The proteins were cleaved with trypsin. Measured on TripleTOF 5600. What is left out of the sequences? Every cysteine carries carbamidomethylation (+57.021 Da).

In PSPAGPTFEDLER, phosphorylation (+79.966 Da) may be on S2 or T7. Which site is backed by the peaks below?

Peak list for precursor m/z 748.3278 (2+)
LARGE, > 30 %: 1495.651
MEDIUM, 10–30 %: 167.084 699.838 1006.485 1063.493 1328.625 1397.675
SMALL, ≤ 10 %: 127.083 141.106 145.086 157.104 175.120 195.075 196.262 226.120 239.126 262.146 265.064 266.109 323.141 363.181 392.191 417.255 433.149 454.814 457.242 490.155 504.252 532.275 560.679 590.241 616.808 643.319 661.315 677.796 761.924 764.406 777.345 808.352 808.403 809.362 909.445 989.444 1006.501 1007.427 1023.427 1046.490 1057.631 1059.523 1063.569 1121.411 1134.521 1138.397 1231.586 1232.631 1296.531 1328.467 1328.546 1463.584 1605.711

With the modification at S2, the peptide reads PS(+79.97)PAGPTFEDLER. Evidence: b4 at 433.149, y8 at 1006.485 and y9 at 1063.493. Fits S2. Does not fit T7.

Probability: 99%
Annotation: y1 +R at 175.120, y4 +DLE at 532.275, y5 +E at 661.315, y7 +TF at 909.445, y8 +P at 1006.485, y9 +G at 1063.493, y10 +A at 1134.521, y11 +P at 1231.586, b4 at 433.149, y8-NH3 at 989.444, y9-NH3 at 1046.490, b2-H3PO4 at 167.084, b5-H3PO4 at 392.191, p at 1495.651, int. PAG at 226.120